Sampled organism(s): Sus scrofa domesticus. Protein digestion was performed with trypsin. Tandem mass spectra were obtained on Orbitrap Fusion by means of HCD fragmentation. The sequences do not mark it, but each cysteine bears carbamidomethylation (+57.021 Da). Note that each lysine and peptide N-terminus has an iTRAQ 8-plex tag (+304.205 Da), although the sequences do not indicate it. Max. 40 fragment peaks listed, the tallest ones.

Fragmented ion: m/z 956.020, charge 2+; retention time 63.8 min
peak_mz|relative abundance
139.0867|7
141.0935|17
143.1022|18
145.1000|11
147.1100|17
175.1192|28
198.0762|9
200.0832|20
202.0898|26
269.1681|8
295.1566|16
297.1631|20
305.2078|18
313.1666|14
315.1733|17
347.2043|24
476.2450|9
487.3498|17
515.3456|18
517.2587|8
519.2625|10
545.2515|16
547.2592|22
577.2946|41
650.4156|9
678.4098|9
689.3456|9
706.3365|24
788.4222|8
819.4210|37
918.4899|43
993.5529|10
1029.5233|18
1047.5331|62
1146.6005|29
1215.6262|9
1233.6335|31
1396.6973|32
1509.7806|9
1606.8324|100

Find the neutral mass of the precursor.
Multiplying (m/z − 1.00728) by 2 gives a neutral mass of 1910.025 Da.

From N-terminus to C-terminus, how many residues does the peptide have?
Length: 14 residues.

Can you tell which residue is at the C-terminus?
It is arginine (R).

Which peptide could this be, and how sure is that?
PLYSVEVIETETAR
Reliability: 0.99
Alternatives: -

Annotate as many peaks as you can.
175.12 y1; 347.20 y3; 476.25 y4; 487.35 a2; 515.35 b2; 577.29 y5; 650.42 a3; 678.41 b3; 706.34 y6; 819.42 y7; 918.49 y8; 993.55 b6; 1029.52 y9-18; 1047.53 y9; 1146.60 y10; 1215.63 y11-18; 1233.63 y11; 1396.70 y12; 1509.78 y13